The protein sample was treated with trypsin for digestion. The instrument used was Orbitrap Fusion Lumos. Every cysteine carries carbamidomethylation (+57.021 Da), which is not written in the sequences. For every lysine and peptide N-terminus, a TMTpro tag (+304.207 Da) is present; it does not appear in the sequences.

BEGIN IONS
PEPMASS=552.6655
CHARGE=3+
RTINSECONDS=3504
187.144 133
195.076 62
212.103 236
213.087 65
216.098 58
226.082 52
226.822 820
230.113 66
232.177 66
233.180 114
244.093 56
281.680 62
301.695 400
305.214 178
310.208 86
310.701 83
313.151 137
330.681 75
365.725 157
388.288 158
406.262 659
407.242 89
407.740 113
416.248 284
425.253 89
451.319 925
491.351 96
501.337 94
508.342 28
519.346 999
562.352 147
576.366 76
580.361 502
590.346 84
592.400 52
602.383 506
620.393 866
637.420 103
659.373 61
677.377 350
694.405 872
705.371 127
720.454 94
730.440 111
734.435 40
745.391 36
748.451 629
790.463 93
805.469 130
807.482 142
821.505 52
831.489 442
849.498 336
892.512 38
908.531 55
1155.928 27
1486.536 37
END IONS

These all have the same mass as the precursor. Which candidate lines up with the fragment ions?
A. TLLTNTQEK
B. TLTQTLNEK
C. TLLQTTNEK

B, which is TLTQTLNEK. The number of matched b and y ions is 4 for A, 10 for B and 5 for C.

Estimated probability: 0.99
Annotation: 212.103 [int(TQ-H2O)], 216.098 [int(NE-CO)], 226.082 [int(NE-H2O)], 230.113 [int(TQ)], 244.093 [int(NE)], 281.680 [y2-H2O++], 305.214 [cleaved tag], 406.262 [b1], 451.319 [y1], 491.351 [a2], 501.337 [b2-H2O], 519.346 [b2], 562.352 [y2-H2O], 580.361 [y2], 592.400 [a3], 602.383 [b3-H2O], 620.393 [b3], 677.377 [y3-NH3], 694.405 [y3], 720.454 [a4], 730.440 [b4-H2O], 748.451 [b4], 790.463 [y4-NH3], 807.482 [y4], 821.505 [a5], 831.489 [b5-H2O], 849.498 [b5], 908.531 [y5]